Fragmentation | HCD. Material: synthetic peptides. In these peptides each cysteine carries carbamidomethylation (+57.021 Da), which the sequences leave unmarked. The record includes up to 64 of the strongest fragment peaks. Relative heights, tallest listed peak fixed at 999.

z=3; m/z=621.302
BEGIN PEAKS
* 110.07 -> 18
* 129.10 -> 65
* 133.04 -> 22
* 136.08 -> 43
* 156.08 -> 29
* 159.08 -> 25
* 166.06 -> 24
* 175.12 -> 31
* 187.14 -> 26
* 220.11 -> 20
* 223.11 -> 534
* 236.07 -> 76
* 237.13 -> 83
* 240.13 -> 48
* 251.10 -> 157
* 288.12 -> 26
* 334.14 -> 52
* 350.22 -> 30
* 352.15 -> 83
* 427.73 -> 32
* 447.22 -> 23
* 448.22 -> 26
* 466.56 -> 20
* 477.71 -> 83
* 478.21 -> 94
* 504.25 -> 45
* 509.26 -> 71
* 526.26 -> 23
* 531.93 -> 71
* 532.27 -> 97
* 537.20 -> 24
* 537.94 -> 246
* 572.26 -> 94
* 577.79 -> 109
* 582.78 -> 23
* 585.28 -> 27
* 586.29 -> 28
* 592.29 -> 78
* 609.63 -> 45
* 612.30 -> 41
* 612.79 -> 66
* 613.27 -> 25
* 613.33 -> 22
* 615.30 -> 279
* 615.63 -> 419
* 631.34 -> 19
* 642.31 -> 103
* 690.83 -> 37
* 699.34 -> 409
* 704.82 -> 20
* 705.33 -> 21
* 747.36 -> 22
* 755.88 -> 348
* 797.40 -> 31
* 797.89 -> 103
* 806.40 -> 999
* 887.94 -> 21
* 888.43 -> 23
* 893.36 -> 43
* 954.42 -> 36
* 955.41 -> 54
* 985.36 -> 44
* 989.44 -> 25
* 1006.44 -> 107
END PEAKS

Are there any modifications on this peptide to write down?
None.

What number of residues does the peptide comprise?
15 residues.

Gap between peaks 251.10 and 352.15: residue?
The gap amounts to 101.05; the matching residue is threonine (T) at residue mass 101.05.

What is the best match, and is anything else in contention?
SYTLNEHYRLHSGER [99%]

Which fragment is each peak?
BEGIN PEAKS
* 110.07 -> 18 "imm H"
* 129.10 -> 65 "unassigned"
* 133.04 -> 22 "unassigned"
* 136.08 -> 43 "imm Y"
* 156.08 -> 29 "unassigned"
* 159.08 -> 25 "unassigned"
* 166.06 -> 24 "unassigned"
* 175.12 -> 31 "y1"
* 187.14 -> 26 "unassigned"
* 220.11 -> 20 "unassigned"
* 223.11 -> 534 "a2"
* 236.07 -> 76 "unassigned"
* 237.13 -> 83 "unassigned"
* 240.13 -> 48 "unassigned"
* 251.10 -> 157 "b2"
* 288.12 -> 26 "unassigned"
* 334.14 -> 52 "b3-H2O"
* 350.22 -> 30 "unassigned"
* 352.15 -> 83 "b3"
* 427.73 -> 32 "y7(2+)"
* 447.22 -> 23 "b4-H2O"
* 448.22 -> 26 "y4"
* 466.56 -> 20 "unassigned"
* 477.71 -> 83 "unassigned"
* 478.21 -> 94 "unassigned"
* 504.25 -> 45 "y12(3+)"
* 509.26 -> 71 "y8(2+)"
* 526.26 -> 23 "unassigned"
* 531.93 -> 71 "unassigned"
* 532.27 -> 97 "unassigned"
* 537.20 -> 24 "unassigned"
* 537.94 -> 246 "y13(3+)"
* 572.26 -> 94 "unassigned"
* 577.79 -> 109 "y9(2+)"
* 582.78 -> 23 "b9(2+)"
* 585.28 -> 27 "y5"
* 586.29 -> 28 "unassigned"
* 592.29 -> 78 "y14(3+)"
* 609.63 -> 45 "unassigned"
* 612.30 -> 41 "unassigned"
* 612.79 -> 66 "unassigned"
* 613.27 -> 25 "unassigned"
* 613.33 -> 22 "unassigned"
* 615.30 -> 279 "p-H2O(3+)"
* 615.63 -> 419 "p-NH3(3+)"
* 631.34 -> 19 "unassigned"
* 642.31 -> 103 "y10(2+)"
* 690.83 -> 37 "y11-NH3(2+)"
* 699.34 -> 409 "y11(2+)"
* 704.82 -> 20 "unassigned"
* 705.33 -> 21 "unassigned"
* 747.36 -> 22 "y12-NH3(2+)"
* 755.88 -> 348 "y12(2+)"
* 797.40 -> 31 "y13-H2O(2+)"
* 797.89 -> 103 "y13-NH3(2+)"
* 806.40 -> 999 "y13(2+)"
* 887.94 -> 21 "y14(2+)"
* 888.43 -> 23 "unassigned"
* 893.36 -> 43 "unassigned"
* 954.42 -> 36 "unassigned"
* 955.41 -> 54 "unassigned"
* 985.36 -> 44 "unassigned"
* 989.44 -> 25 "unassigned"
* 1006.44 -> 107 "unassigned"
END PEAKS